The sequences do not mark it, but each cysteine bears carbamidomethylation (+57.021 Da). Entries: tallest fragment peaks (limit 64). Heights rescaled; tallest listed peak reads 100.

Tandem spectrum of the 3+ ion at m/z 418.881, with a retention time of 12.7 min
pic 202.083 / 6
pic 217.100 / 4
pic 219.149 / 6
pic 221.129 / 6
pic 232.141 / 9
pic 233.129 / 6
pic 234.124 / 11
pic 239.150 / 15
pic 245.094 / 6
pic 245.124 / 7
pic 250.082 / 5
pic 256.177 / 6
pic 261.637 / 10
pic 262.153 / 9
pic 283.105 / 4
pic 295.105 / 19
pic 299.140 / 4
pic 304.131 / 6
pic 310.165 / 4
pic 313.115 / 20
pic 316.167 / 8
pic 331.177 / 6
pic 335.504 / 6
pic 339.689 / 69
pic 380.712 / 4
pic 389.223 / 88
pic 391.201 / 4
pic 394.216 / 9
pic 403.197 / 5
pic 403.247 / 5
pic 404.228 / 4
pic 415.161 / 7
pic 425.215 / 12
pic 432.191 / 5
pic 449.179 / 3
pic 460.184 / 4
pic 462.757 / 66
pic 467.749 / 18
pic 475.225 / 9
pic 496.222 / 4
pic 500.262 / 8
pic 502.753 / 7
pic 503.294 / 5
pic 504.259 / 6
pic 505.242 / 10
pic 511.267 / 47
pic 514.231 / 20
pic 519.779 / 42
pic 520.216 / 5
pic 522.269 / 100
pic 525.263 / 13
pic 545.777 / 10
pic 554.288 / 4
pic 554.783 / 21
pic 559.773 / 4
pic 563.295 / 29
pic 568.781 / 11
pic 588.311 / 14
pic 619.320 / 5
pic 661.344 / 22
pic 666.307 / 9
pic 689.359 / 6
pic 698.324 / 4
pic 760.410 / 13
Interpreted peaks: y(2)+ (262.153), y(3)+ (425.215), y(4)+ (522.269), y(4)++ (261.637), y(5)++ (339.689), y(6)++ (389.223), y(7)++ (462.757), y(8)++ (519.779), y(9)++ (563.295), y(2)-NH3+ (245.124), y(4)-H2O+ (504.259), y(4)-NH3+ (505.242), y(5)-NH3+ (661.344), y(5)-NH3++ (331.177), y(6)-NH3+ (760.410), y(6)-NH3++ (380.712), y(8)-NH3++ (511.267), y(9)-H2O++ (554.288), y(9)-NH3++ (554.783), b(3)-H2O+ (313.115), b(4)-H2O+ (460.184), internal SN (202.083), internal VR (256.177), internal FVR (403.247)
Possible sequences:
#1 ESNFVRPYSR: 99%
Mods: none
Backbone bonds with an ion: 8 of 9
Measured neutral mass: 1253.621 Da

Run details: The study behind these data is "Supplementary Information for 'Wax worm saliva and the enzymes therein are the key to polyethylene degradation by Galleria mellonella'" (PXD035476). Species sampled: Galleria mellonella. Saliva diluted in Tris-Cl/NaCl/DTT/glycerol buffer; tryptic peptides separated on Easy-nLC 1000 with PepMap C18 (15 cm), 60 min gradient; Q Exactive HF, data-dependent top-15 HCD, positive mode; Sequest/Proteome Discoverer search. Proteins were proteolysed with trypsin. The peptides were measured on Q Exactive HF.